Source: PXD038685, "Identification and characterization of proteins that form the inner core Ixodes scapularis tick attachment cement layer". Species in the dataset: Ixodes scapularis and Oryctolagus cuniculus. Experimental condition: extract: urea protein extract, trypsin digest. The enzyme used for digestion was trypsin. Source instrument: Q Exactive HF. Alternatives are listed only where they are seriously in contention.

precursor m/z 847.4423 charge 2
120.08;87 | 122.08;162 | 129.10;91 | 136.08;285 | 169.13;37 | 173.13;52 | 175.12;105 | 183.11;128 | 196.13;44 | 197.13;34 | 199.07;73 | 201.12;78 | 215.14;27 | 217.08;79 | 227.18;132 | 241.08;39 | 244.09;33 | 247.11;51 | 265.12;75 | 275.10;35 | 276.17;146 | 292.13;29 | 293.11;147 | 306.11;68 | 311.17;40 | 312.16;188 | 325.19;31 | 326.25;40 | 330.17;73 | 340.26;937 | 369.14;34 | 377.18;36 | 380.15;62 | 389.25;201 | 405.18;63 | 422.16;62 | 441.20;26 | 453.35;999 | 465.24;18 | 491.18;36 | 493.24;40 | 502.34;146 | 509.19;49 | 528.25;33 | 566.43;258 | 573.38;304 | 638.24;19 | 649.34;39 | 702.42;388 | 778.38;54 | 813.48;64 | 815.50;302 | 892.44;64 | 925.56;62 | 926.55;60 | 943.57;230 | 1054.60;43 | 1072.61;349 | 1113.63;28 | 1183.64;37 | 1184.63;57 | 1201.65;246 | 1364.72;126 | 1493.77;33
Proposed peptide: ISEYEEQLEALLTR 99%
PTMs: none
Theoretical neutral mass: 1692.8570 Da
Precursor error: +7.7 ppm
Bonds covered: 12 of 13
Observed mass: 1692.870 Da
Order taken from the database: I1-S2
Marked peaks: y6 at 702.42, y9 at 1072.61, y5 at 573.38, y7 at 815.50, imm. Y at 136.08, y10 at 1201.65, y8 at 943.57, y3 at 389.25, b3-H2O at 312.16, internal EY at 293.11, y2 at 276.17, y4 at 502.34, internal LL at 227.18, b2-H2O at 183.11, y11 at 1364.72, y1 at 175.12, internal SE at 217.08, b2 at 201.12, internal EY-CO at 265.12, b3 at 330.17, internal SE-H2O at 199.07, internal EYE at 422.16, internal SEY at 380.15, y8-H2O at 925.56, y10-NH3 at 1184.63, a2 at 173.13, internal SEYE at 509.19, y9-H2O at 1054.60, y10-H2O at 1183.64, internal EY-H2O at 275.10, internal LT-H2O at 197.13, internal LT at 215.14